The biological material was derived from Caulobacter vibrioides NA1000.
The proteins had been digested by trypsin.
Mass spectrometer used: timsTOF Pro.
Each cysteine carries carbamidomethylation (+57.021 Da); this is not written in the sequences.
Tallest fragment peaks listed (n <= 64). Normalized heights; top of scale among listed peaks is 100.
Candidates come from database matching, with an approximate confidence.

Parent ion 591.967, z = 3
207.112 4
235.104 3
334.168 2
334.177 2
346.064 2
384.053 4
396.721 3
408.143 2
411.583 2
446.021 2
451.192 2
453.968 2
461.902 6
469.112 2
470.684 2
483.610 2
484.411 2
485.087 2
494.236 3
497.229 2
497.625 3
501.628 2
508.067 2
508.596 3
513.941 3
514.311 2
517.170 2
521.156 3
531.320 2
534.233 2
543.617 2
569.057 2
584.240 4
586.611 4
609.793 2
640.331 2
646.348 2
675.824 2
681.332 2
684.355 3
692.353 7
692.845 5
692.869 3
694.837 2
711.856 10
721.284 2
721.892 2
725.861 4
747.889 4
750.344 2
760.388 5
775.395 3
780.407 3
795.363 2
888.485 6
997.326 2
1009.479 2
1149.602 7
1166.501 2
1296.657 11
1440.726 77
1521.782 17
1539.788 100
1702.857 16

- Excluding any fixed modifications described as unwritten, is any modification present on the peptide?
  No, none.

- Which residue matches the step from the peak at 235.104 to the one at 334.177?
  The separation is 99.073, consistent with valine (V) at residue mass 99.068.

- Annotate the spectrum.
  531.320 (y4); 646.348 (y5); 760.388 (y7); 888.485 (y8); 1149.602 (y10); 1296.657 (y11); 692.353 (y12++); 1440.726 (y13); 1539.788 (y14); 1702.857 (y15); 235.104 (b2); 334.177 (b3); 750.344 (b14++); 640.331 (y11-NH3++); 711.856 (y13-H2O++); 1521.782 (y14-H2O); 207.112 (a2)

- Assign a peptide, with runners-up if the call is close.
  AYVGSFNFKGGDQQKK
Probability correct: 99%
Next best: none found

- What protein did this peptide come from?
  Energy-dependent translational throttle protein EttA (ettA, A0A0H3CA59), residues 426 to 441.

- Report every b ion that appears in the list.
  b2, b3 and b14.

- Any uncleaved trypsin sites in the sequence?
  Yes, 2; the enzyme did not cut after K9 and K15.

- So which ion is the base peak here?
  m/z 1539.788, ion y14, the last 14 residues (VGSFNFKGGDQQKK), charge 1+.